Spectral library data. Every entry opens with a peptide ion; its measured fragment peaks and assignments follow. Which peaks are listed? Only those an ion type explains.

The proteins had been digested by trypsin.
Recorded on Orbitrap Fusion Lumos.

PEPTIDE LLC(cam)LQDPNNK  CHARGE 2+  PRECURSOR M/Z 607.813
[
101.071 (3) (imm(Q))
129.102 (8) (y1-18)
133.043 (27) (imm(C(cam)))
147.113 (4) (y1)
199.180 (52) (a2)
212.103 (4) (int PN)
227.175 (18) (b2)
246.127 (27) (int LC(cam)-28)
261.156 (9) (y2)
274.121 (18) (int LC(cam))
326.146 (5) (int PNN)
327.128 (4) (int DPN)
357.178 (2) (int LQD)
358.170 (2) (y6^2)
375.197 (4) (y3)
387.205 (25) (b3)
402.179 (7) (int C(cam)LQ)
454.240 (4) (y4-18)
455.225 (15) (y4-17)
472.250 (100) (y4)
517.205 (12) (int C(cam)LQD)
570.251 (4) (y5-17)
587.277 (20) (y5)
697.327 (6) (y6-18)
698.308 (19) (y6-17)
715.337 (23) (y6)
811.389 (4) (y7-17)
828.419 (33) (y7)
971.427 (9) (y8-17)
988.449 (65) (y8)
1101.531 (6) (y9)
]
Probability: 0.99

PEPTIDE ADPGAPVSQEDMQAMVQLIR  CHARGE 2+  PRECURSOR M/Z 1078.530
[
175.119 (50) (y1)
226.118 (81) (int PGA)
270.108 (16) (int DPG)
288.204 (22) (y2)
313.149 (12) (a4)
341.145 (70) (b4)
345.138 (17) (int SQE)
401.287 (17) (y3)
412.184 (40) (b5)
422.242 (24) (int PGAPV)
529.342 (30) (y4)
628.416 (22) (y5)
656.293 (17) (int PVSQED)
759.463 (24) (y6)
830.488 (69) (y7)
958.551 (23) (y8)
1089.588 (100) (y9)
1204.614 (84) (y10)
1333.676 (47) (y11)
1444.687 (13) (y12-17)
1461.724 (20) (y12)
1744.867 (100) (y15)
]
Probability: 0.99

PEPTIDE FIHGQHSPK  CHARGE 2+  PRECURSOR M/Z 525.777
[
110.071 (12) (imm(H))
120.081 (10) (imm(F))
129.102 (11) (y1-18)
147.112 (3) (y1)
195.087 (2) (int HG)
226.155 (9) (y2-18)
233.164 (18) (a2)
244.164 (18) (y2)
261.158 (2) (b2)
323.144 (3) (int HGQ)
331.198 (9) (y3)
398.217 (11) (b3)
410.180 (5) (int GQHS)
452.243 (4) (y8^2)
635.326 (5) (y6-18)
653.334 (23) (y6)
772.382 (24) (y7-18)
789.370 (3) (b7-18)
790.392 (100) (y7)
807.386 (6) (b7)
1050.550 (38) (precursor)
]
Probability: 0.99

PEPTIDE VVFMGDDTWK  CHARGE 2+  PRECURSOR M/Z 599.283
[
104.053 (4) (imm(M))
120.081 (26) (imm(F))
129.102 (8) (y1-18)
147.113 (5) (y1)
159.091 (6) (imm(W))
171.149 (87) (a2)
199.144 (45) (b2)
219.149 (6) (int VF-28)
247.144 (3) (int VF)
251.121 (20) (int FM-28)
279.117 (4) (int FM)
288.134 (3) (int TW)
333.192 (15) (y2)
346.212 (9) (b3)
389.130 (6) (int GDDT)
419.121 (3) (int MGDD)
434.239 (13) (y3)
549.266 (14) (y4)
664.290 (4) (y5)
721.313 (59) (y6)
852.352 (48) (y7)
981.407 (4) (y8-18)
999.421 (100) (y8)
1098.486 (9) (y9)
]
Probability: 0.99